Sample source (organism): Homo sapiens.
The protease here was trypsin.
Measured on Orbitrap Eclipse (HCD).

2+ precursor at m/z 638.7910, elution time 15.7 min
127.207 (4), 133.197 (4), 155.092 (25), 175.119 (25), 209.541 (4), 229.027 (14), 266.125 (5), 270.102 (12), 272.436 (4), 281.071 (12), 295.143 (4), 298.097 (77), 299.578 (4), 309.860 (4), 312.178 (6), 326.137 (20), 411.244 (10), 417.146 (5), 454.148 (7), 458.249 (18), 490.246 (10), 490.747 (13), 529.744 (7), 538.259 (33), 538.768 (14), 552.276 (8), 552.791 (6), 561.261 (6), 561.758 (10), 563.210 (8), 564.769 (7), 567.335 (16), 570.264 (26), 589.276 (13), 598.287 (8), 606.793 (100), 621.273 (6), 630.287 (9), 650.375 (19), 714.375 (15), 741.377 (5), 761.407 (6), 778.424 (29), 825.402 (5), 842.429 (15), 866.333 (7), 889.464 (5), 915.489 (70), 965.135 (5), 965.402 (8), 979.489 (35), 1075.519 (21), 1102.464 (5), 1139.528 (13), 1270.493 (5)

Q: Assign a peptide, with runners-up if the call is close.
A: HC[Carbamidomethyl]HQM[Oxidation]GVVHR
P(correct): 0.99

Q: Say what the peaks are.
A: 606.793 [prec-CH4SO^2]; 298.097 [b2]; 915.489 [y8-CH4SO]; 979.489 [y8]; 570.264 [y9^2]; 175.119 [y1]; 1075.519 [y9-CH4SO]; 650.375 [y6-CH4SO]; 458.249 [y8-CH4SO^2]; 567.335 [y5]; 842.429 [y7]; 714.375 [y6]; 1139.528 [y9]; 270.102 [a2]; 411.244 [y3]; 490.246 [y8^2]; 630.287 [prec-NH3^2]; 563.210 [b4]; 965.402 [b8]; 866.333 [b7]; 312.178 [y2]; 417.146 [b3-H2O]; 1102.464 [b9]; 825.402 [y7-NH3]

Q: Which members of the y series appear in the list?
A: y1, y2, y3, y5, y6, y7, y8 and y9.